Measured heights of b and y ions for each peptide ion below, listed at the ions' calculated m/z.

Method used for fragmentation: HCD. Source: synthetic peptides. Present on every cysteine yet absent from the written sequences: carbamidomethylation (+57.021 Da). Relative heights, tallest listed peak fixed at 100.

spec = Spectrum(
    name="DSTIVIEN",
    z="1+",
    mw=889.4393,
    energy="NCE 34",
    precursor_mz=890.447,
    data=[
    (133.0608,6,"y1"),
    (203.0663,3,"b2"),
    (262.1034,15,"y2"),
    (304.1139,51,"b3"),
    (375.1874,6,"y3"),
    (417.1980,100,"b4"),
    (474.2558,3,"y4"),
    (516.2664,44,"b5"),
    (629.3505,2,"b6")
]
)

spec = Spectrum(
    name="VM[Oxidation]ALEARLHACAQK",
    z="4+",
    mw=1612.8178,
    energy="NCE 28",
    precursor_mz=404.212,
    data=[
    (147.1128,16,"y1"),
    (247.1111,12,"b2"),
    (253.6232,1,"y4^2+"),
    (275.1714,5,"y2"),
    (289.1418,5,"y5^2+"),
    (318.1482,5,"b3"),
    (346.2085,9,"y3"),
    (346.5235,4,"b9^3+"),
    (352.1907,33,"y9^3+"),
    (357.6712,3,"y6^2+"),
    (394.2102,1,"b7^2+"),
    (395.2049,4,"y10^3+"),
    (414.2133,7,"y7^2+"),
    (423.5461,3,"b11^3+"),
    (431.2323,2,"b4"),
    (432.8996,25,"y11^3+"),
    (450.7522,2,"b8^2+"),
    (456.5786,45,"y12^3+"),
    (492.2638,2,"y8^2+"),
    (505.5904,33,"y13^3+"),
    (506.2391,17,"y4"),
    (527.7823,29,"y9^2+"),
    (554.8002,2,"b10^2+"),
    (577.2762,17,"y5"),
    (592.3036,100,"y10^2+"),
    (634.8156,3,"b11^2+"),
    (648.8457,61,"y11^2+"),
    (670.3341,1,"b12^2+"),
    (684.3643,22,"y12^2+"),
    (714.3351,3,"y6"),
    (827.4193,1,"y7")
]
)

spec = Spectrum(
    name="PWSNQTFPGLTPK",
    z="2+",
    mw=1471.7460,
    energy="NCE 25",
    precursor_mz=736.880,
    data=[
    (147.1128,2,"y1"),
    (244.1656,67,"y2"),
    (284.1393,82,"b2"),
    (345.2133,27,"y3"),
    (371.1714,21,"b3"),
    (485.2143,9,"b4"),
    (515.3188,5,"y5"),
    (612.3715,70,"y6"),
    (613.2729,17,"b5"),
    (688.3539,18,"y12^2+"),
    (714.3206,8,"b6"),
    (759.4399,29,"y7"),
    (860.4876,41,"y8"),
    (861.3890,12,"b7"),
    (988.5462,16,"y9"),
    (1015.4632,2,"b9"),
    (1102.5891,27,"y10"),
    (1128.5472,12,"b10"),
    (1189.6212,100,"y11"),
    (1229.5950,21,"b11"),
    (1375.7004,7,"y12")
]
)

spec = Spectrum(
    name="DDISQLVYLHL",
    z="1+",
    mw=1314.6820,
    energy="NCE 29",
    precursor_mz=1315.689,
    data=[
    (231.0612,2,"b2"),
    (269.1608,100,"y2"),
    (344.1452,20,"b3"),
    (382.2449,39,"y3"),
    (431.1772,9,"b4"),
    (545.3082,94,"y4"),
    (559.2358,34,"b5"),
    (644.3766,38,"y5"),
    (672.3199,93,"b6"),
    (757.4607,18,"y6"),
    (771.3883,75,"b7"),
    (885.5193,4,"y7"),
    (934.4517,63,"b8"),
    (972.5513,10,"y8"),
    (1047.5356,29,"b9"),
    (1085.6354,19,"y9"),
    (1184.5946,47,"b10"),
    (1200.6624,5,"y10")
]
)

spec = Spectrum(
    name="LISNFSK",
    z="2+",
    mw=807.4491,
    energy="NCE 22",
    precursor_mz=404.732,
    data=[
    (147.1128,1,"y1"),
    (227.1754,16,"b2"),
    (234.1448,3,"y2"),
    (314.2074,1,"b3"),
    (348.1898,1,"y6^2+"),
    (381.2133,2,"y3"),
    (495.2562,2,"y4"),
    (582.2882,100,"y5"),
    (695.3723,18,"y6")
]
)

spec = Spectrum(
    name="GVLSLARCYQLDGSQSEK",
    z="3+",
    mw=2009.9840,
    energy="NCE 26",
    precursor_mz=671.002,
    data=[
    (147.1128,3,"y1"),
    (157.0972,14,"b2"),
    (270.1812,14,"b3"),
    (357.2133,8,"b4"),
    (363.1874,4,"y3"),
    (375.6669,1,"y7^2+"),
    (429.2367,1,"b8^2+"),
    (432.2089,3,"y8^2+"),
    (470.2973,2,"b5"),
    (491.2460,1,"y4"),
    (496.2382,1,"y9^2+"),
    (510.7684,3,"b9^2+"),
    (541.3344,2,"b6"),
    (574.7977,11,"b10^2+"),
    (578.2780,3,"y5"),
    (631.3397,5,"b11^2+"),
    (635.2995,24,"y6"),
    (688.8532,1,"b12^2+"),
    (697.4355,3,"b7"),
    (735.8357,12,"y12^2+"),
    (750.3264,37,"y7"),
    (771.3543,48,"y13^2+"),
    (827.8963,36,"y14^2+"),
    (857.4662,5,"b8"),
    (863.4105,41,"y8"),
    (868.4252,1,"b16^2+"),
    (871.4124,100,"y15^2+"),
    (927.9543,61,"y16^2+"),
    (991.4691,6,"y9"),
    (1020.5295,7,"b9"),
    (1148.5881,7,"b10"),
    (1154.5323,1,"y10")
]
)

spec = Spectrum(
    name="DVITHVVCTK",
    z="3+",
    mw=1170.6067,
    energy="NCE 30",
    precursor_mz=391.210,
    data=[
    (147.1128,17,"y1"),
    (215.1026,12,"b2"),
    (248.1605,12,"y2"),
    (372.1971,100,"y6^2+"),
    (382.7187,2,"b7^2+"),
    (408.1911,21,"y3"),
    (422.7209,56,"y7^2+"),
    (479.2629,21,"y8^2+"),
    (507.2596,43,"y4"),
    (606.3279,60,"y5"),
    (743.3868,23,"y6"),
    (844.4346,8,"y7")
]
)

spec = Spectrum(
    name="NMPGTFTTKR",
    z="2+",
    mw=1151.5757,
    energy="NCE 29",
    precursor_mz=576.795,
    data=[
    (175.1190,11,"y1"),
    (246.0907,10,"b2"),
    (303.2139,1,"y2"),
    (343.1435,2,"b3"),
    (377.2163,2,"y6^2+"),
    (404.2616,1,"y3"),
    (405.7271,2,"y7^2+"),
    (454.2534,100,"y8^2+"),
    (505.3093,4,"y4"),
    (519.7737,4,"y9^2+"),
    (652.3777,5,"y5"),
    (753.4254,4,"y6"),
    (810.4468,9,"y7"),
    (907.4996,74,"y8"),
    (978.4713,4,"b9")
]
)

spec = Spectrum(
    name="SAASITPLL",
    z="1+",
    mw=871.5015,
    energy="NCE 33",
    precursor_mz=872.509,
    data=[
    (132.1019,1,"y1"),
    (159.0764,24,"b2"),
    (230.1135,26,"b3"),
    (245.1860,24,"y2"),
    (317.1456,33,"b4"),
    (342.2387,100,"y3"),
    (430.2296,10,"b5"),
    (443.2864,48,"y4"),
    (531.2773,21,"b6"),
    (628.3301,5,"b7"),
    (741.4141,1,"b8")
]
)

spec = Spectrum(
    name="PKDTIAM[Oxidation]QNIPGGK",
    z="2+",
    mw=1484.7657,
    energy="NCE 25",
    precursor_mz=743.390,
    data=[
    (147.1128,1,"y1"),
    (204.1343,3,"y2"),
    (226.1550,16,"b2"),
    (261.1557,5,"y3"),
    (341.1819,6,"b3"),
    (358.2085,100,"y4"),
    (442.2296,4,"b4"),
    (471.2926,5,"y5"),
    (508.2475,2,"b9^2+"),
    (555.3137,16,"b5"),
    (585.3355,5,"y6"),
    (626.3508,7,"b6"),
    (694.8638,10,"y13^2+"),
    (713.3940,5,"y7"),
    (773.3862,5,"b7"),
    (860.4294,8,"y8"),
    (901.4448,3,"b8"),
    (931.4666,27,"y9"),
    (1015.4877,6,"b9"),
    (1044.5507,7,"y10"),
    (1128.5718,62,"b10"),
    (1145.5983,9,"y11"),
    (1260.6252,21,"y12"),
    (1282.6460,1,"b12")
]
)

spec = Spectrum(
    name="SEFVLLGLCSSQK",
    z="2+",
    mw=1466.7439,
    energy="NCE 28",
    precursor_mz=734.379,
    data=[
    (147.1128,27,"y1"),
    (217.0819,20,"b2"),
    (362.2034,6,"y3"),
    (364.1503,40,"b3"),
    (449.2354,10,"y4"),
    (463.2187,29,"b4"),
    (576.3028,26,"b5"),
    (609.2661,7,"y5"),
    (689.3868,15,"b6"),
    (722.3502,29,"y6"),
    (779.3716,100,"y7"),
    (892.4557,56,"y8"),
    (1005.5397,44,"y9"),
    (1104.6082,15,"y10")
]
)

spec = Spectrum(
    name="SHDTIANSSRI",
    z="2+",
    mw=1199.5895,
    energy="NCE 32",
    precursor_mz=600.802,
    data=[
    (225.0982,100,"b2"),
    (288.2030,1,"y2"),
    (340.1252,28,"b3"),
    (375.2350,2,"y3"),
    (441.1729,18,"b4"),
    (462.2671,6,"y4"),
    (535.2547,7,"b10^2+"),
    (554.2569,7,"b5"),
    (557.2860,22,"y10^2+"),
    (576.3100,14,"y5"),
    (625.2940,4,"b6"),
    (647.3471,52,"y6"),
    (739.3369,1,"b7"),
    (760.4312,24,"y7"),
    (861.4789,49,"y8"),
    (976.5058,98,"y9")
]
)

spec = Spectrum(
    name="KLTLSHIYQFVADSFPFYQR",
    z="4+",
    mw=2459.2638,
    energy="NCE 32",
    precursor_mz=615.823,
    data=[
    (175.1190,6,"y1"),
    (242.1863,2,"b2"),
    (355.6847,47,"y5^2+"),
    (429.2189,4,"y6^2+"),
    (444.2554,2,"b11^3+"),
    (466.2408,18,"y3"),
    (478.7818,2,"b8^2+"),
    (535.2875,2,"b14^3+"),
    (542.8111,23,"b9^2+"),
    (613.3093,28,"y4"),
    (615.3011,18,"y10^2+"),
    (616.3453,84,"b10^2+"),
    (665.8795,23,"b11^2+"),
    (701.3981,11,"b12^2+"),
    (710.3621,100,"y5"),
    (758.9116,7,"b13^2+"),
    (802.4276,5,"b14^2+"),
    (857.4304,3,"y6"),
    (956.5564,4,"b8"),
    (1059.4894,3,"y8"),
    (1084.6150,5,"b9"),
    (1231.6833,2,"b10")
]
)